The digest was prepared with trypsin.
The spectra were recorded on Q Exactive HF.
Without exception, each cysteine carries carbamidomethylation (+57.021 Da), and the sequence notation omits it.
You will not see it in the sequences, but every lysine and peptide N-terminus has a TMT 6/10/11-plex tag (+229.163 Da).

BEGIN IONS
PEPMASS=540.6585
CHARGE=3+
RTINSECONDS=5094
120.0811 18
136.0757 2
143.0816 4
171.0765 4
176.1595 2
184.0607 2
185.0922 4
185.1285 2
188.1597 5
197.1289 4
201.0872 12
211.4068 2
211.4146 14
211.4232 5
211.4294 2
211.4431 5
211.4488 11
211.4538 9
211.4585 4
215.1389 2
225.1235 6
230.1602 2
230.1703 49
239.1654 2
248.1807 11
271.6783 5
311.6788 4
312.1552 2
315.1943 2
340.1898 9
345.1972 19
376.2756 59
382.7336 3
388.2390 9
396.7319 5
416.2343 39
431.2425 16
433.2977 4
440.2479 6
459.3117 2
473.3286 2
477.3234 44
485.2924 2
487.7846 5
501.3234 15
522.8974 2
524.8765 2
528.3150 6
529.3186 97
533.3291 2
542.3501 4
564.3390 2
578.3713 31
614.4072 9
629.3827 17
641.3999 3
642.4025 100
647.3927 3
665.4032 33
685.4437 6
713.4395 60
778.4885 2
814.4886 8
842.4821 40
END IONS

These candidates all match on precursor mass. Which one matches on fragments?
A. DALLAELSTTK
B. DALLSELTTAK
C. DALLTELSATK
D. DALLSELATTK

Candidate A. Ion matches (b and y): 12 for A, 5 for B, 7 for C and 8 for D.

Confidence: near certain
Peaks accounted for: b4 642.4025, b3 529.3186, b5 713.4395, y1 376.2756, cleaved tag 230.1703, y2 477.3234, b6 842.4821, b2 416.2343, y4 665.4032, y3 578.3713, b1 345.1972, y10-H2O 2+ 629.3827, a3 501.3234, internal AE 201.0872, a4 614.4072, a2 388.2390, a6 814.4886, a5 685.4437, y4-H2O 647.3927, y2-H2O 459.3117, y2 2+ 239.1654, internal AL 185.1285, y5 778.4885, y2-H2O 2+ 230.1602